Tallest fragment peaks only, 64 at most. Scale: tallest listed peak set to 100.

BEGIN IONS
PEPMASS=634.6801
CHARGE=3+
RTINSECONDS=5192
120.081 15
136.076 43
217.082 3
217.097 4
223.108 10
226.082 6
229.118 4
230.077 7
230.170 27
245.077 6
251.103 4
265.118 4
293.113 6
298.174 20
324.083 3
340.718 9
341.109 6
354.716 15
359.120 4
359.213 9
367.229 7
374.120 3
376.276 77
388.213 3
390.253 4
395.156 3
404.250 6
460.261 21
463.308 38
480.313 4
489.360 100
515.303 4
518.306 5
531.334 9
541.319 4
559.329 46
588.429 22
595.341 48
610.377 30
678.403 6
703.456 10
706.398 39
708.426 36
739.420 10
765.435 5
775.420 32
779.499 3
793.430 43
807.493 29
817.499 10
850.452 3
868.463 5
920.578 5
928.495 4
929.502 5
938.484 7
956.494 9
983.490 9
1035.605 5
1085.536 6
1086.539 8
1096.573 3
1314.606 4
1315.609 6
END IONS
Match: (+229.16)-ETVFSYENDVLK(+229.16) (confidence 0.99)
Modified residues: a TMT 6/10/11-plex tag on the N-terminus and a TMT 6/10/11-plex tag on K12 | Elemental formula: C81[13C]8H138N16[15N]2O27 | Theoretical neutral mass: 1901.0188 Da | Mass error: -0.2 ppm | Intensity explained: 65% | Bonds covered: 11 of 11 | Protein: Mrj, isoform E (mrj, A8DYF7) | Residues: 326-337 | Observed mass: 1901.018 Da
Peak labels: imm(F) at 120.081, imm(Y) at 136.076, SY-CO internal at 223.108, ND internal at 230.077, intact tag at 230.170, SY internal at 251.103, YE-CO internal at 265.118, YE internal at 293.113, END-H2O internal at 341.109, END internal at 359.120, b1 at 359.213, y1 at 376.276, b2 at 460.261, y2 at 489.360, a3 at 531.334, b3-H2O at 541.319, b3 at 559.329, y3 at 588.429, a4 at 678.403, y4 at 703.456, b4 at 706.398, a5 at 765.435, b5-H2O at 775.420, b5 at 793.430, y5 at 817.499, a6 at 928.495, a6 13C at 929.502, b6-H2O at 938.484, b6 at 956.494, b7 at 1085.536, b7 13C at 1086.539, b9 at 1314.606, b9 13C at 1315.609
Looks chimeric with: (+229.16)-HLDIVIDEEFSK(+229.16)/3 at m/z 635.02, with y2 at 463.308, b2 at 480.313, b3 at 595.341, y3 at 610.377, b4 at 708.426, y4 at 739.420, b5 at 807.493, y5 at 868.463, b6 at 920.578, y6 at 983.490, b7 at 1035.605, y7 at 1096.573

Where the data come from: Material from Drosophila melanogaster was analysed. The protease here was trypsin. The instrument in this experiment was Orbitrap Fusion; ions were fragmented by HCD.